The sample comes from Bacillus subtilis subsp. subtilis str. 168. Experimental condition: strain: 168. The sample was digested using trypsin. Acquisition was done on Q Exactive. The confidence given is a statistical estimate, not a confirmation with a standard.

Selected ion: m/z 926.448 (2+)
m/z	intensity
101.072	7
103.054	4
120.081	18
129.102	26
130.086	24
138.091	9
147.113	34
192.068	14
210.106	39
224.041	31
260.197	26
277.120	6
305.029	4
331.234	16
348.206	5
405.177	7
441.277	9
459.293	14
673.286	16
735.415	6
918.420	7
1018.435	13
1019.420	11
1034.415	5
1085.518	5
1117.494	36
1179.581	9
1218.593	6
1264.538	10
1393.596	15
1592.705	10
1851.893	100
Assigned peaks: 147.113 is y1 +K; 260.197 is y2 +L; 331.234 is y3 +A; 459.293 is y4 +Q; 673.286 is b6; 1018.435 is b9 +AME(me); 1117.494 is b10 +V; 1393.596 is b12 +FE; 1592.705 is b14 +QA; 129.102 is y1-H2O; 130.086 is y1-NH3; 1851.893 is precursor; 277.120 is internal FE; 405.177 is internal FEQ; 101.072 is immonium Q; 120.081 is immonium F
Assignment: ERTGNDAME(me)VFEQALK
Certainty: 80%
Precursor neutral mass: 1850.881 Da